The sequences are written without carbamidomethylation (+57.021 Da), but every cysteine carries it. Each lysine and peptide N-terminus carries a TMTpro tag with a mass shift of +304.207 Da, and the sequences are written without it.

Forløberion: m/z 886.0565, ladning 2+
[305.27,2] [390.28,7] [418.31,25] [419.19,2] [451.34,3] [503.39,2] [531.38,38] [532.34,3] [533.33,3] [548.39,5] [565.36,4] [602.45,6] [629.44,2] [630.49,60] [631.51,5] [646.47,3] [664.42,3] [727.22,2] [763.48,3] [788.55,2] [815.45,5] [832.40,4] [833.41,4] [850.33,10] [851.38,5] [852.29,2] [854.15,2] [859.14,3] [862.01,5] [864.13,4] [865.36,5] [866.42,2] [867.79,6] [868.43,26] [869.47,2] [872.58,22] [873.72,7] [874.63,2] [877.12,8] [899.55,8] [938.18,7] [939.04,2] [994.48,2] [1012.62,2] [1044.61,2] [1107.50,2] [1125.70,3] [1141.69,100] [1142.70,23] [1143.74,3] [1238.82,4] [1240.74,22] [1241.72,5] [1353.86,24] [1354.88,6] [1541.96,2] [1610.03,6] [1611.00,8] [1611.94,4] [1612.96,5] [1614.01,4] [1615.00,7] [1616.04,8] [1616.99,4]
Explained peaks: y5 = 533.33, y6 +I = 646.47, y8 +LL = 872.58, y10 +GD = 1044.61, y11 +P = 1141.69, y12 +V = 1240.74, y13 +L = 1353.86, b1 +L = 418.31, b2 +L = 531.38, b3 +V = 630.49, b6 +PGD = 899.55, b7 +L = 1012.62, b8 +L = 1125.70, b9 +I = 1238.82, y6-NH3 = 629.44, a1 = 390.28, a2 = 503.39, a3 = 602.45, prec-H2O++ = 877.12, b1 isotope = 419.19, b2 isotope = 532.34, b3 isotope = 631.51, y8 isotope = 873.72, y11 isotope = 1142.70, y12 isotope = 1241.72, y13 isotope = 1354.88
Putative IDs:
* LLVPGDLLILTGSR, probability 0.99
Formula: C75[13C]7H144N18[15N]2O22; Monoisotopic mass: 1770.0940 Da; Matched intensity: 69%; Backbone bonds with an ion: 8 of 13; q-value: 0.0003; Observed mass: 1770.098 Da; Stretches of unproven order: G5-D6, L10-R14

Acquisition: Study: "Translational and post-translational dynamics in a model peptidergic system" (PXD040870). Origin (species): Rattus norvegicus. Proteome and phosphoproteome of rat supraoptic nucleus (neuronal cell bodies) and neurointermediate lobe (axonal terminals) were compared between control rats and rats water-deprived for 48 hours. Samples were TMTpro 16-plex labelled, pooled and fractionated by high pH reversed-phase chromatography before LC-MS/MS. Conditions of this sample: strain: Sprague Dawley; material: supraoptic nucleus (neuronal cell bodies); group: treatments mixed within TMT plex: control and 48 h water deprivation; fraction: 12. The proteins underwent trypsin digestion. The fragmentation method was CID, and the measurements were made on Orbitrap Fusion Lumos. MS2 resolution: low (0.5 m/z tolerance).